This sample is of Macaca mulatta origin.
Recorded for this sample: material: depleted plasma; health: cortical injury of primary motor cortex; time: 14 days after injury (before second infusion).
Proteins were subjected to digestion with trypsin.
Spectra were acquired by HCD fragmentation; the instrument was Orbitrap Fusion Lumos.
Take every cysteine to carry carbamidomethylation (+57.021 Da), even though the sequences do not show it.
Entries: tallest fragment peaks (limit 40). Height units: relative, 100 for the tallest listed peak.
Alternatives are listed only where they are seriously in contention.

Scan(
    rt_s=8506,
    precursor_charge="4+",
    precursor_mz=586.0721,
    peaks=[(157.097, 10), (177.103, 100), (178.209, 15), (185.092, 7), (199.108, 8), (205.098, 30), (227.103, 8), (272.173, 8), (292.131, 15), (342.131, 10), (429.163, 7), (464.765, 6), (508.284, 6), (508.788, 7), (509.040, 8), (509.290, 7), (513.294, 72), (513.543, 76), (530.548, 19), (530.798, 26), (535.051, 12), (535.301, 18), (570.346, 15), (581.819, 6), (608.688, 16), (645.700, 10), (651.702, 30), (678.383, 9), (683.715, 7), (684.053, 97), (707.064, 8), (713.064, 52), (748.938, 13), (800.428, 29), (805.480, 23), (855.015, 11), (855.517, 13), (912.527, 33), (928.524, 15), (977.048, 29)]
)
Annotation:
  157.097 int(SP-CO)
  177.103 a2
  185.092 int(SP)
  199.108 int(PE-CO)
  205.098 b2
  227.103 int(PE)
  272.173 y2
  292.131 b3
  342.131 int(PED)
  429.163 int(SPED)
  464.765 y8^2
  513.294 y17^4
  513.543 y17^4 M+1
  535.051 y18^4
  535.301 y18^4 M+1
  570.346 y14^3
  581.819 precursor-NH3^4
  608.688 y15^3
  651.702 y16^3
  684.053 y17^3
  713.064 y18^3
  748.938 y12^2
  800.428 y7
  805.480 y13^2
  855.015 y14^2
  855.517 y14^2 M+1
  912.527 y15^2
  928.524 y8
  977.048 y16^2
Peptide call: GFSPEDVLIRWLKGTEQLPR
Match confidence: almost certain
PTMs: none
Chemical formula: C107H169N29O30
Theoretical neutral mass: 2340.2590 Da
Bonds covered: 10 of 19
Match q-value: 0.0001